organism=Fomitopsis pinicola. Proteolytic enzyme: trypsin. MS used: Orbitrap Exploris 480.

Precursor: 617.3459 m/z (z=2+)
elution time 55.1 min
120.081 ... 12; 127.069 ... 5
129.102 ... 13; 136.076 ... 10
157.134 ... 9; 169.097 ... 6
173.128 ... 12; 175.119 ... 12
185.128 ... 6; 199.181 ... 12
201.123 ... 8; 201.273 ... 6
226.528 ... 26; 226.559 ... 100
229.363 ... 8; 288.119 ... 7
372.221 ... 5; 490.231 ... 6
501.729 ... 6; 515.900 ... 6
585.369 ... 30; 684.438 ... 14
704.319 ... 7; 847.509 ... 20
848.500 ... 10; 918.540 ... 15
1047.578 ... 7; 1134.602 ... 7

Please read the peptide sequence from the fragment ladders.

Precursor neutral mass is 1232.677 Da (m/z 617.3459, charge state 2+).

y fragments, read from the C-terminus, starting with one water and one proton (19.018):
y1 175.119: +156.101 = R
y(n) 585.369: +410.250 = an open gap
y(n) 684.438: +99.069 = V
y(n) 847.509: +163.071 = Y
y(n) 918.540: +71.031 = A
y(n) 1047.578: +129.038 = E
y(n) 1134.602: +87.024 = S
From the last y ion up to MH+: 99.08 = V

Putting the steps together: VSEAYV[gap 410.250]R. This is not a full sequence.

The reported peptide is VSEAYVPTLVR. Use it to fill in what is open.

PTLV accounts for the 410.250 gap (calc. 410.253).
The whole peptide comes to 1232.676 Da, against 1232.677 measured.

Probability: 99%
Fragment annotation:
y1 175.119
y5 585.369
y6 684.438
y7 847.509
y8 918.540
y9 1047.578
y10 1134.602
b2-H2O 169.097
int. SEA 288.119
imm. Y 136.076